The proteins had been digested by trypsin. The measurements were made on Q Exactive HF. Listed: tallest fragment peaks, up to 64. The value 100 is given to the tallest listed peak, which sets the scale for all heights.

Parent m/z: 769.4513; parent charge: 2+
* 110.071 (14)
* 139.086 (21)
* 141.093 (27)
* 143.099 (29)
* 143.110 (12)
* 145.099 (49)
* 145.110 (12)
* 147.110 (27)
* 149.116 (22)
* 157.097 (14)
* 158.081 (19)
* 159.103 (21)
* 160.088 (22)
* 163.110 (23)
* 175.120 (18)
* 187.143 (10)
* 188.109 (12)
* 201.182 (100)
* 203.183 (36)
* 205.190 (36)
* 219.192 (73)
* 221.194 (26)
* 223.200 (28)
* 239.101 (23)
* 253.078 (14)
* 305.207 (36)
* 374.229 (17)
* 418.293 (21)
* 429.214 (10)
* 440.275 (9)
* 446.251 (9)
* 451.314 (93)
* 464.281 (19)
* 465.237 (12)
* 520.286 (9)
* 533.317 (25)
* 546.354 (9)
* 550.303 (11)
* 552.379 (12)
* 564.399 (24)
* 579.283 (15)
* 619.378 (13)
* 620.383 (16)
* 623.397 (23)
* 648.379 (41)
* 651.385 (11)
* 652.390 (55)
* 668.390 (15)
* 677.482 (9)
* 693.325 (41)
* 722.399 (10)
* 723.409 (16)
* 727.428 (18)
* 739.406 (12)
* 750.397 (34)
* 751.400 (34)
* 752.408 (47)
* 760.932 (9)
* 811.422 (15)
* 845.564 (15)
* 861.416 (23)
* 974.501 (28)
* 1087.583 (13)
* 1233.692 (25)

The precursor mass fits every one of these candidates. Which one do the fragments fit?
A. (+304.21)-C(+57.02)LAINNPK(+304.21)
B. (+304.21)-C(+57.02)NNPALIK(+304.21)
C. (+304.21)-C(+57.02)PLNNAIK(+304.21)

The answer is B. Ion matches (b and y): 3 for A, 10 for B and 5 for C.

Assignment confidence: secure, 99%
Fragment matches: {"451.31": "y_1", "693.33": "b_3", "974.50": "b_6", "564.40": "y_2", "861.42": "b_5", "579.28": "b_2", "845.56": "y_5", "1087.58": "b_7", "465.24": "b_1", "677.48": "y_3", "760.93": "parent-NH3++"}